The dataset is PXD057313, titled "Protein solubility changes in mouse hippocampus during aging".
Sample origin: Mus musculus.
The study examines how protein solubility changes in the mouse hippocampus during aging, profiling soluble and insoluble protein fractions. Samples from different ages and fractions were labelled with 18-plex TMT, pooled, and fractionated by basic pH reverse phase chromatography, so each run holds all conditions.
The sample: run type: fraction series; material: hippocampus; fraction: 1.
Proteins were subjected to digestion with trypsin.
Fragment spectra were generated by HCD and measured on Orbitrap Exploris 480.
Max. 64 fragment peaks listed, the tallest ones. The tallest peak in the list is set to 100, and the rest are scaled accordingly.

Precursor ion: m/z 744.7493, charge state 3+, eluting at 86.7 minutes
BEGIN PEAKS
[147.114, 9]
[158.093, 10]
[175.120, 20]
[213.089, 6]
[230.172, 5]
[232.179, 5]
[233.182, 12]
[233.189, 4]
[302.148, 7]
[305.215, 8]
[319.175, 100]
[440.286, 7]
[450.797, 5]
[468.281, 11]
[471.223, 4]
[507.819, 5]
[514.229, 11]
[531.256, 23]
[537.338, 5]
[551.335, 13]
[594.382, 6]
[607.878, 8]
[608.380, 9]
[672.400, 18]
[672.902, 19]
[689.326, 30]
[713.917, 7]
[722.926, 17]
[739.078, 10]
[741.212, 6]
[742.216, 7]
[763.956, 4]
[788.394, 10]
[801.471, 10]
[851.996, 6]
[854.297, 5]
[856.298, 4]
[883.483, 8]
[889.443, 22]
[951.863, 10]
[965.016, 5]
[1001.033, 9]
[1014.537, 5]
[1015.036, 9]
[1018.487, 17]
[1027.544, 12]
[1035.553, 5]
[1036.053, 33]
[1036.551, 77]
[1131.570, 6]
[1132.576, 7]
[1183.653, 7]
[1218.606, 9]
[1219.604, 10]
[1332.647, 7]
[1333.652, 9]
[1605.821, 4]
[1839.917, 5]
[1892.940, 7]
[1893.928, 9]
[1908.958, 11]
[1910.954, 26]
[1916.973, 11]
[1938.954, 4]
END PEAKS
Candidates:
1. [TMTpro]-YK[TMTpro]NSLETVGTPDSGR [99%]
Mods: a TMTpro tag on the N-terminus and a TMTpro tag on K2
Formula: C84[13C]14H160N22[15N]4O32
Precursor mass error: +9.7 ppm
Backbone bonds with an ion: 11 of 14
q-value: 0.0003
Taxon: Mus musculus
Measured neutral mass: 2231.226 Da
Order taken from the database: G9-T10, P11-D12, S13-G14
Identified fragments:
319.18 y3
689.33 y7
531.26 y5
889.44 y9
175.12 y1
672.90 b6^2+i
672.40 b6^2
1018.49 y10
722.93 b7^2
551.34 b4^2
468.28 b1
514.23 y5-NH3
158.09 y1-NH3
739.08 parent-NH3^3
1219.60 y12+i
788.39 y8
1333.65 y13+i
608.38 b5^2+i
1218.61 y12
305.22 intact tag
607.88 b5^2
302.15 y3-NH3
440.29 a1
713.92 b7-H2O^2
1332.65 y13
1132.58 y11+i
1131.57 y11
213.09 int. PD
507.82 b3^2
450.80 b2^2